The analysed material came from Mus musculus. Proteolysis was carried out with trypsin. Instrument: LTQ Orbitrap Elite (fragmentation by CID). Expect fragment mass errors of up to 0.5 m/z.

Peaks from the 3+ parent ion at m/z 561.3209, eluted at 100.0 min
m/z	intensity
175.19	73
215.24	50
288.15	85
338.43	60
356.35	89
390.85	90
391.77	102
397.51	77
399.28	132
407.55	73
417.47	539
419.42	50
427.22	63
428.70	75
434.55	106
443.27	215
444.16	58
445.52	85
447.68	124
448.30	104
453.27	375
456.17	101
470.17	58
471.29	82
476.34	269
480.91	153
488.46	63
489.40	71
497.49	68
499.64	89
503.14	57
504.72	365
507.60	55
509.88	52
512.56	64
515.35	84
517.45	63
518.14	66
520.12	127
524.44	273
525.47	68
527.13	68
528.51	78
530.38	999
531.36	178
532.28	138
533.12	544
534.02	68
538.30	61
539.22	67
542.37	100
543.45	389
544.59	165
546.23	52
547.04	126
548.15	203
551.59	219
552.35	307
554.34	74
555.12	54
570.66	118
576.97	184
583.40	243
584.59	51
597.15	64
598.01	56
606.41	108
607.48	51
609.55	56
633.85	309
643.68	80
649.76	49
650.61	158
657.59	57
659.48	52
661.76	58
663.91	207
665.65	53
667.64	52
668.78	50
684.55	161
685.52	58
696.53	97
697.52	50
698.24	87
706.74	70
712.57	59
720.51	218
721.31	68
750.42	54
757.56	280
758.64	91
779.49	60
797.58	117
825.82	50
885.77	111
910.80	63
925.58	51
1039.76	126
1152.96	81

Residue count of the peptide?
Residue count: 15.

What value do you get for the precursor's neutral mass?
1680.941 Da, found by subtracting 1.00728 from the m/z and multiplying the difference by 3.

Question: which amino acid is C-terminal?
Arginine, R.

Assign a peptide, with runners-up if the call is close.
EIIDVGGIQNLIELR
Estimated confidence: 0.99

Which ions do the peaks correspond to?
175.19 = y1; 288.15 = y2; 417.47 = y3; 530.38 = y4; 643.68 = y5; 757.56 = y6; 885.77 = y7; 528.51 = y9(2+); 606.41 = y11(2+); 663.91 = y12(2+); 720.51 = y13(2+); 356.35 = b3; 471.29 = b4; 684.55 = b7; 797.58 = b8; 925.58 = b9; 1039.76 = b10; 576.97 = b11(2+); 633.85 = b12(2+); 698.24 = b13(2+); 434.55 = y7-H2O(2+); 453.27 = b4-H2O; 552.35 = b5-H2O; 215.24 = a2; 399.28 = b8(2+) or y3-H2O; 443.27 = y7(2+) or a4; 531.36 = y4 M+1; 685.52 = b7 M+1; 758.64 = y6 M+1